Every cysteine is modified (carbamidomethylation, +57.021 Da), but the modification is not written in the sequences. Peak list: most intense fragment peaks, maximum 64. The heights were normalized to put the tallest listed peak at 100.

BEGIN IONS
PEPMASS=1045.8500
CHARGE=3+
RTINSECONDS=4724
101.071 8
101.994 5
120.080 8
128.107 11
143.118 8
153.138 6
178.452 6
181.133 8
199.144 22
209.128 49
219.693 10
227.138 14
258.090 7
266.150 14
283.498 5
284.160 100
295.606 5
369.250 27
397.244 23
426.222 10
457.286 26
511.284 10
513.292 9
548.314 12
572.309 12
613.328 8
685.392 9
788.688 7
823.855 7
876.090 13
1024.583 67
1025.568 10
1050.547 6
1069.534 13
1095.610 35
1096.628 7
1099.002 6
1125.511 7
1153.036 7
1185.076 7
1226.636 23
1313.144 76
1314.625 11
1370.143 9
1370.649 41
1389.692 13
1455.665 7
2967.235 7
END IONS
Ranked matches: {"(ac)-LAGINPCTETFTGTLQYMAPEIIDKGPR": "good, 90%"}
Modified residues: acetylation on the N-terminus
Intensity explained: 72%
Species: Homo sapiens
Neutral mass: 3134.528 Da
Explained peaks: 457.286 [y4], 572.309 [y5], 685.392 [y6], 1024.583 [y9], 1095.610 [y10], 548.314 [y10++], 1226.636 [y11], 1389.692 [y12], 1069.534 [y19++], 1313.144 [y23++], 1370.143 [y24++], 227.138 [b2], 284.160 [b3], 397.244 [b4], 511.284 [b5], 209.128 [b2-H2O], 266.150 [b3-H2O], 128.107 [a1], 199.144 [a2], 369.250 [a4], 258.090 [int. PC], 101.071 [immonium Q], 120.080 [immonium F]

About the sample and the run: The biological source of the sample is Homo sapiens. Sample details: tag: FLAG. Enzymatic digestion was performed using trypsin. Fragmentation method: HCD.